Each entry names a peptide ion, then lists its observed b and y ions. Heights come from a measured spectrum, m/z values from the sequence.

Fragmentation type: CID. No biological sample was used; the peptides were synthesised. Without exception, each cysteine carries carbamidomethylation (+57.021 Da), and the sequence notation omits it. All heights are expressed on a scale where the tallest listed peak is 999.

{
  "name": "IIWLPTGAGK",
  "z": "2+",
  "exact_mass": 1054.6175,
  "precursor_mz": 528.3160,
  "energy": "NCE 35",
  "peakList": {"204.134": [10, "y2"], "227.175": [250, "b2"], "332.193": [30, "y4"], "413.255": [260, "b3"], "415.232": [180, "y8^2"], "433.241": [20, "y5"], "471.774": [30, "y9^2"], "643.377": [170, "y7"], "829.457": [999, "y8"], "852.498": [10, "b8"]}
}

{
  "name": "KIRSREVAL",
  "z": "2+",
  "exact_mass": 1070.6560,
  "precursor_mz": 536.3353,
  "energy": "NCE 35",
  "peakList": {"203.139": [200, "y2"], "242.186": [67, "b2"], "321.214": [400, "b5^2"], "385.735": [999, "b6^2"], "398.287": [333, "b3"], "415.746": [466, "y7^2"], "435.269": [400, "b7^2"], "470.788": [999, "b8^2"], "472.288": [466, "y8^2"], "485.319": [133, "b4"], "587.351": [67, "y5"], "641.421": [67, "b5"], "674.383": [599, "y6"], "830.484": [200, "y7"]}
}

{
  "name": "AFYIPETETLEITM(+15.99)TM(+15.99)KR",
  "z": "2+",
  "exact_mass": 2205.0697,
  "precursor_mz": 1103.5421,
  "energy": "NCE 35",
  "peakList": {"382.176": [222, "b3"], "495.260": [83, "b4"], "551.297": [28, "y4"], "628.323": [55, "y10^2"], "692.844": [139, "y11^2"], "698.332": [83, "y5"], "743.368": [83, "y12^2"], "799.380": [166, "y6"], "822.403": [55, "b7"], "856.416": [833, "y14^2"], "912.464": [361, "y7"], "951.446": [139, "b8"], "994.489": [83, "y16^2"], "1016.486": [83, "b17^2"], "1041.507": [416, "y8"], "1052.494": [139, "b9"], "1068.024": [139, "y17^2"], "1154.591": [83, "y9"], "1165.578": [55, "b10"], "1255.638": [166, "y10"], "1294.620": [139, "b11"], "1384.681": [111, "y11"], "1407.704": [83, "b12"], "1485.729": [55, "y12"], "1508.752": [55, "b13"], "1614.771": [28, "y13"], "1711.824": [999, "y14"]}
}

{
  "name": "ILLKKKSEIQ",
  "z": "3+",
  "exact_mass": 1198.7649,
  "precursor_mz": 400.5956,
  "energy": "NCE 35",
  "peakList": {"147.076": [160, "y1"], "227.175": [240, "b2"], "260.160": [20, "y2"], "298.728": [90, "b5^2"], "302.669": [10, "y5^2"], "340.259": [30, "b3"], "362.776": [80, "b6^2"], "366.716": [20, "y6^2"], "389.203": [420, "y3"], "406.292": [10, "b7^2"], "430.764": [30, "y7^2"], "468.354": [50, "b4"], "470.813": [170, "b8^2"], "476.235": [50, "y4"], "487.306": [999, "y8^2"], "527.355": [929, "b9^2"], "543.848": [569, "y9^2"], "596.449": [10, "b5"], "604.330": [20, "y5"], "732.425": [20, "y6"], "940.619": [10, "b8"]}
}

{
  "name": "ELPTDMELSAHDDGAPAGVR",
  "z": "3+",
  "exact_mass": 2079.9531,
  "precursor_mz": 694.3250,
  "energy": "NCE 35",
  "peakList": {"243.134": [50, "b2"], "250.153": [50, "y5^2"], "314.182": [50, "y7^2"], "371.696": [50, "y8^2"], "402.246": [25, "y4"], "497.739": [75, "y10^2"], "499.299": [250, "y5"], "533.257": [75, "y11^2"], "556.261": [75, "b5"], "570.336": [25, "y6"], "576.773": [325, "y12^2"], "612.782": [100, "b11^2"], "627.357": [75, "y7"], "633.315": [175, "y13^2"], "670.295": [75, "b12^2"], "687.302": [25, "b6"], "742.384": [50, "y8"], "763.357": [150, "y15^2"], "791.838": [75, "b15^2"], "820.870": [150, "y16^2"], "840.365": [25, "b16^2"], "857.411": [50, "y9"], "871.394": [100, "y17^2"], "904.394": [125, "b18^2"], "919.921": [999, "y18^2"]}
}

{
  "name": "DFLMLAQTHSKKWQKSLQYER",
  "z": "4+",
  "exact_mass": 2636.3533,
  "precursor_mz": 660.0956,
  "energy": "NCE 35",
  "peakList": {"263.103": [70, "b2"], "376.187": [60, "b3"], "507.227": [20, "b4"], "529.260": [10, "b9^2"], "595.283": [150, "y4"], "606.992": [20, "y14^3"], "614.994": [20, "b15^3"], "619.320": [20, "y9^2"], "620.311": [20, "b5"], "644.005": [30, "b16^3"], "649.678": [10, "y15^3"], "673.357": [280, "y16^3"], "711.052": [579, "y17^3"], "754.732": [989, "y18^3"], "790.931": [20, "y12^2"], "792.427": [999, "y19^3"], "795.400": [30, "y6"], "859.460": [20, "y13^2"], "923.495": [10, "y7"]}
}

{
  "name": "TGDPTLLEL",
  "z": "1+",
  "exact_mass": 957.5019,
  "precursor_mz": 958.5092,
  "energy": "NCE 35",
  "peakList": {"472.204": [20, "b5"], "585.288": [300, "b6"], "685.413": [190, "y6"], "698.372": [929, "b7"], "800.440": [40, "y7"], "827.415": [999, "b8"]}
}

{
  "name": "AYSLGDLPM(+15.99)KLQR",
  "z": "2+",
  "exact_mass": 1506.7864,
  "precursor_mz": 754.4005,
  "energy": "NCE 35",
  "peakList": {"303.178": [48, "y2"], "322.140": [95, "b3"], "416.262": [95, "y3"], "451.268": [95, "y7^2"], "537.292": [143, "y9^2"], "544.357": [95, "y4"], "593.834": [238, "y10^2"], "607.272": [190, "b6"], "637.350": [571, "y11^2"], "718.882": [95, "y12^2"], "720.356": [143, "b7"], "788.445": [999, "y6"], "901.529": [666, "y7"], "1016.556": [190, "y8"], "1073.577": [428, "y9"], "1186.661": [48, "y10"], "1273.693": [48, "y11"], "1333.682": [48, "b12"]}
}

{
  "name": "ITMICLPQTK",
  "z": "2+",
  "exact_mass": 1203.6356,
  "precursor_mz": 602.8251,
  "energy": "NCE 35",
  "peakList": {"215.139": [80, "b2"], "248.160": [20, "y2"], "346.180": [110, "b3"], "373.697": [20, "y6^2"], "376.219": [20, "y3"], "430.239": [30, "y7^2"], "459.264": [160, "b4"], "473.272": [709, "y4"], "495.759": [360, "y8^2"], "546.283": [120, "y9^2"], "586.356": [290, "y5"], "619.294": [120, "b5"], "732.378": [330, "b6"], "746.387": [999, "y6"], "829.431": [20, "b7"], "859.471": [450, "y7"], "957.490": [30, "b8"], "990.511": [549, "y8"], "1058.537": [70, "b9"], "1091.559": [70, "y9"]}
}

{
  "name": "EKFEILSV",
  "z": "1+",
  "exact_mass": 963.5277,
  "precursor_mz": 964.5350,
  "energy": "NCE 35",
  "peakList": {"405.213": [39, "b3"], "534.256": [130, "b4"], "560.329": [26, "y5"], "647.340": [363, "b5"], "707.397": [65, "y6"], "760.424": [999, "b6"], "835.492": [52, "y7"], "847.456": [714, "b7"]}
}

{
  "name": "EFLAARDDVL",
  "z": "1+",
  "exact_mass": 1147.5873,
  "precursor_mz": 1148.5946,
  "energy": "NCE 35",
  "peakList": {"688.378": [80, "b6"], "759.400": [10, "y7"], "803.405": [150, "b7"], "872.484": [30, "y8"], "918.432": [999, "b8"], "1017.500": [160, "b9"], "1019.552": [270, "y9"]}
}

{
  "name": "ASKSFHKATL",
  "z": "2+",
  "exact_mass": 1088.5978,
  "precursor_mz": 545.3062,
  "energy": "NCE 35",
  "peakList": {"233.150": [120, "y2"], "287.171": [70, "b3"], "304.187": [40, "y3"], "329.669": [20, "b6^2"], "358.708": [40, "y6^2"], "374.203": [60, "b4"], "393.716": [150, "b7^2"], "402.224": [20, "y7^2"], "429.235": [250, "b8^2"], "432.282": [190, "y4"], "466.272": [420, "y8^2"], "479.759": [999, "b9^2"], "509.788": [240, "y9^2"], "521.272": [170, "b5"], "569.341": [210, "y5"], "658.331": [230, "b6"], "716.409": [190, "y6"], "786.426": [240, "b7"], "803.441": [460, "y7"], "857.463": [170, "b8"], "931.536": [30, "y8"]}
}

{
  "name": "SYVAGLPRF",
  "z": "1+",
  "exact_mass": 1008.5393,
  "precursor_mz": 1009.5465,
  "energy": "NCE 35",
  "peakList": {"419.240": [357, "y3"], "478.230": [143, "b5"], "532.324": [107, "y4"], "589.346": [268, "y5"], "591.314": [268, "b6"], "660.383": [392, "y6"], "688.366": [36, "b7"], "759.451": [178, "y7"], "844.468": [999, "b8"], "922.515": [54, "y8"]}
}

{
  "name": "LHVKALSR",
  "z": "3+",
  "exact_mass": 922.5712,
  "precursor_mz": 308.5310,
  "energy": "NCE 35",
  "peakList": {"175.119": [91, "y1"], "223.640": [136, "y4^2"], "239.660": [91, "b4^2"], "251.150": [454, "b2"], "262.151": [363, "y2"], "275.179": [136, "b5^2"], "287.687": [136, "y5^2"], "331.721": [91, "b6^2"], "337.221": [636, "y6^2"], "350.219": [136, "b3"], "375.235": [227, "y3"], "405.751": [999, "y7^2"], "446.272": [318, "y4"], "478.314": [45, "b4"]}
}